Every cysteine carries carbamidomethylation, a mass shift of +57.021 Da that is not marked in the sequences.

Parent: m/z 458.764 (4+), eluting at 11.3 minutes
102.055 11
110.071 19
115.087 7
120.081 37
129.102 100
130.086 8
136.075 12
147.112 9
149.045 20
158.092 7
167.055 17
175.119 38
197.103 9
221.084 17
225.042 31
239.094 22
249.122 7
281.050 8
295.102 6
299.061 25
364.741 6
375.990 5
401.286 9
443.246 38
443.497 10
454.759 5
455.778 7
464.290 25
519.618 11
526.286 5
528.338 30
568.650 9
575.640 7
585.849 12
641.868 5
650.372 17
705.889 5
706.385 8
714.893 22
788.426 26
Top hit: KKFEEDKQRIELLR, 99%
Theoretical neutral mass: 1831.0316 Da
Matched intensity: 54%
Order not fixed by the main ion series: Q8-E11
Fragment ions:
102.055	immonium E
120.081	immonium F
129.102	b2 2+
158.092	y1-NH3
175.119	y1
401.286	y3
455.778	y7-NH3 2+
464.290	y7 2+
528.338	y8 2+
568.650	y13 3+
585.849	y9 2+
650.372	y10 2+
705.889	y11-H2O 2+
706.385	y11-NH3 2+
714.893	y11 2+
788.426	y12 2+

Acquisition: The biological source of the sample is Homo sapiens. Cleaved with trypsin. Fragmentation was done with HCD.